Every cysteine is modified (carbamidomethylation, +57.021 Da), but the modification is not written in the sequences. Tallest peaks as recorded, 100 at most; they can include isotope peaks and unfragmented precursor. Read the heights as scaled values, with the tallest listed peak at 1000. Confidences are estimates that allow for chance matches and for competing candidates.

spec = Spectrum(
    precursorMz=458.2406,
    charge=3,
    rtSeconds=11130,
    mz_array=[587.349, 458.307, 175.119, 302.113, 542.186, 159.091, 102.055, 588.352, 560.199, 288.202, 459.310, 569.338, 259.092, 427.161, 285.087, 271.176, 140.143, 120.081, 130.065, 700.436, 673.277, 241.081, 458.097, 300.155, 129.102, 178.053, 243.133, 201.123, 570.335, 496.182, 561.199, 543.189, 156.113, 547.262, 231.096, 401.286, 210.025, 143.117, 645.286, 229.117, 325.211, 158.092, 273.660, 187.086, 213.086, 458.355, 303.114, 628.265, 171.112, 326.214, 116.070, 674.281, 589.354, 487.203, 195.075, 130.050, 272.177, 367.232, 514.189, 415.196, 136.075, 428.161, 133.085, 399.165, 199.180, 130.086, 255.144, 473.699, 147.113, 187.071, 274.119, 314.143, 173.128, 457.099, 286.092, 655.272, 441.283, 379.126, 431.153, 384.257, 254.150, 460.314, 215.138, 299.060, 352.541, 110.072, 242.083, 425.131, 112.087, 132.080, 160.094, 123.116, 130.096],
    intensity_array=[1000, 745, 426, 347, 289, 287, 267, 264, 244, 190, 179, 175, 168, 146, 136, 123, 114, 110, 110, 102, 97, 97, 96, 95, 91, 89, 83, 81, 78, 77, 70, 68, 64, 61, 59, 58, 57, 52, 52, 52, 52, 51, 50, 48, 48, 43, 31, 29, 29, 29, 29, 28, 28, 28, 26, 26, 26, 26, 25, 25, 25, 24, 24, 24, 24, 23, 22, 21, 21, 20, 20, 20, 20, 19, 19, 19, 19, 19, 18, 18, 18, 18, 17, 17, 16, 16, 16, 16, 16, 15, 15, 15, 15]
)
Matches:
1) EEWDIIEGLIR - 99%
Calculated monoisotopic mass: 1371.7034 Da
Explained intensity: 65%
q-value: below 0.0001
Species: Mus musculus
Residues whose order the peaks leave open: W3-D4, E7-G8
Fragment matches:
mz,ion
175.12,y_1
288.20,y_2
401.29,y_3
587.35,y_5
700.44,y_6
259.09,b_2
560.20,b_4
673.28,b_5
158.09,y_1-NH3
271.18,y_2-NH3
384.26,y_3-NH3
441.28,y_4-NH3
569.34,y_5-H2O
241.08,b_2-H2O
427.16,b_3-H2O
542.19,b_4-H2O
655.27,b_5-H2O
102.06,a_1
231.10,a_2
645.29,a_5
143.12,GL-CO internal
171.11,GL internal
187.07,EG internal
201.12,DI-CO internal
215.14,IE-CO internal
229.12,DI internal
243.13,IE internal
274.12,WD-CO internal
300.16,IEG internal
302.11,WD internal
415.20,WDI internal
431.15,EWD internal
112.09,Imm-R-NH3
159.09,Imm-W
160.09,Imm-W 13C
242.08,b_2-H2O 13C
272.18,y_2-NH3 13C
303.11,WD internal 13C
428.16,b_3-H2O 13C
543.19,b_4-H2O 13C
561.20,b_4 13C
588.35,y_5 13C
589.35,y_5 13C2
674.28,b_5 13C

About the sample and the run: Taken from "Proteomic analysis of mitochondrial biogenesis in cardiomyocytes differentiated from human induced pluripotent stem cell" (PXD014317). Species listed for the study: Homo sapiens and Mus musculus. Proteins were proteolysed with trypsin. MS/MS acquired on Q Exactive.